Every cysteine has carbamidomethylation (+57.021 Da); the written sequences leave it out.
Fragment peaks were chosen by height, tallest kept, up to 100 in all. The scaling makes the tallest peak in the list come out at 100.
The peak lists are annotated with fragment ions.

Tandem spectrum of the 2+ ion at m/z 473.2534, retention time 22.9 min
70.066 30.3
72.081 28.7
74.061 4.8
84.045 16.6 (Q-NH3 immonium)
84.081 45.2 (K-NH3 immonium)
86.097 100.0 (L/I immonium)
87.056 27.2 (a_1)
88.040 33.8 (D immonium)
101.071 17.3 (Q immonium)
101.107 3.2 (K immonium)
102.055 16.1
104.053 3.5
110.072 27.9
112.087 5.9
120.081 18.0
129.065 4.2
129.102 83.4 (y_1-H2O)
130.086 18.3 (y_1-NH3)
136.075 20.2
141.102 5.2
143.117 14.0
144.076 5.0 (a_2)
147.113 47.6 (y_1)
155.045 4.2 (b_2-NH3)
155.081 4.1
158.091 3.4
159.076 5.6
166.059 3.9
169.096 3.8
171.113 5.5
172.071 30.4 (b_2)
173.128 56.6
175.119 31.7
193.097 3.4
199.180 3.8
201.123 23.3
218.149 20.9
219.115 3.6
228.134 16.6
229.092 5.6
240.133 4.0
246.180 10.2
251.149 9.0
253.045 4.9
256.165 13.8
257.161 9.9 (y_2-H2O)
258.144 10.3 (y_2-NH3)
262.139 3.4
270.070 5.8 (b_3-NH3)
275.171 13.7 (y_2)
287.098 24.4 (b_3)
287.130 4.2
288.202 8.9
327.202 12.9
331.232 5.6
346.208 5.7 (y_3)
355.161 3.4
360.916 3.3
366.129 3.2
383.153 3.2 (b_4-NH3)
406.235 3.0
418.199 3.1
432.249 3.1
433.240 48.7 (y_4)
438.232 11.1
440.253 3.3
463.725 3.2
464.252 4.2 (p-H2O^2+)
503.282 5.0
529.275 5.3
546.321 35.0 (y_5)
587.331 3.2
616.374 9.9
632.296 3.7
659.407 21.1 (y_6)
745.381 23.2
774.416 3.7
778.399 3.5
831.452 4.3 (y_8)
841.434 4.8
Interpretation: NGDLISAQK, probability 0.99
Monoisotopic mass: 944.4927 Da
Precursor error: -0.5 ppm
Backbone bonds with an ion: 8 of 8
From protein: Cysteine proteinase CG12163 (100123649, A0A7M7G8P9)
Position in protein: 63-71
Measured neutral mass: 944.492 Da

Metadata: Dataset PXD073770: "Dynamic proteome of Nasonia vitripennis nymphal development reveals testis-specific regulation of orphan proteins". The sample was prepared from Nasonia vitripennis. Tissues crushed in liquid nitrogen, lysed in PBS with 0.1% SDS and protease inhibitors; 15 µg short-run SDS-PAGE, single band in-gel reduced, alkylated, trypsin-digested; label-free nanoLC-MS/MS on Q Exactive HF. Digestion was done with trypsin. MS instrument: Q Exactive HF.